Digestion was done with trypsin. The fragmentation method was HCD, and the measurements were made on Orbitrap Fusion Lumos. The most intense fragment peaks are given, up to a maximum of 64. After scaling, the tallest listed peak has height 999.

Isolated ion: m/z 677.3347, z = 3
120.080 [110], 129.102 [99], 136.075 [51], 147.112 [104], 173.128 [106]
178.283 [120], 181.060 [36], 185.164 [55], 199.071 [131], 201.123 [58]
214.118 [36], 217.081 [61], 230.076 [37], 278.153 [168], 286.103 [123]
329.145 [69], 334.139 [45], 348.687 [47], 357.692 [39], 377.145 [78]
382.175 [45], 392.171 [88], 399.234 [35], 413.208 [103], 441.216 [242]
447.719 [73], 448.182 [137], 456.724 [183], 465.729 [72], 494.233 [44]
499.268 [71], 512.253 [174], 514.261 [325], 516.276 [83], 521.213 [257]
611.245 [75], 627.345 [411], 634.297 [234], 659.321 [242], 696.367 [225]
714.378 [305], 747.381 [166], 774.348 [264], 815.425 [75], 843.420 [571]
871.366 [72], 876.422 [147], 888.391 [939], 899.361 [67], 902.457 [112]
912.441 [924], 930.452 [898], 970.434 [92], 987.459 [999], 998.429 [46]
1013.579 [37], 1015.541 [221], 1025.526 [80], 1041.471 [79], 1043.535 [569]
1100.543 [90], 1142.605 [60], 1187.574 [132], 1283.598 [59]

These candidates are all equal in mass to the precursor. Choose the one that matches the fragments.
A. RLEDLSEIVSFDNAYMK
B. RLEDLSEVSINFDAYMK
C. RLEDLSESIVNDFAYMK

The answer is C. b and y ions matched to peaks: 13 for A, 14 for B and 21 for C.

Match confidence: confident
Fragment matches: [(120.080, "Imm-F"), (129.102, "y1-H2O"), (136.075, "Imm-Y"), (147.112, "y1"), (173.128, "int(LS-CO)"), (199.071, "int(SE-H2O)"), (201.123, "int(LS)"), (214.118, "int(VN)"), (217.081, "int(SE)"), (230.076, "int(ND)"), (278.153, "y2"), (329.145, "int(VND)"), (334.139, "int(DFA)"), (348.687, "b6-H2O 2+"), (357.692, "b6 2+"), (377.145, "int(NDF)"), (382.175, "int(FAY)"), (399.234, "b3"), (413.208, "b7-H2O 2+"), (441.216, "y3"), (448.182, "int(NDFA)"), (456.724, "b8-H2O 2+"), (465.729, "b8 2+"), (494.233, "y8 2+"), (512.253, "y4"), (514.261, "b4"), (627.345, "b5"), (659.321, "y5"), (696.367, "b6-H2O"), (714.378, "b6"), (774.348, "y6"), (815.425, "a7"), (843.420, "b7"), (871.366, "y7-NH3"), (888.391, "y7"), (902.457, "a8"), (912.441, "b8-H2O"), (930.452, "b8"), (970.434, "y8-NH3"), (987.459, "y8"), (1015.541, "a9"), (1025.526, "b9-H2O"), (1043.535, "b9"), (1100.543, "y9"), (1142.605, "b10"), (1187.574, "y10")]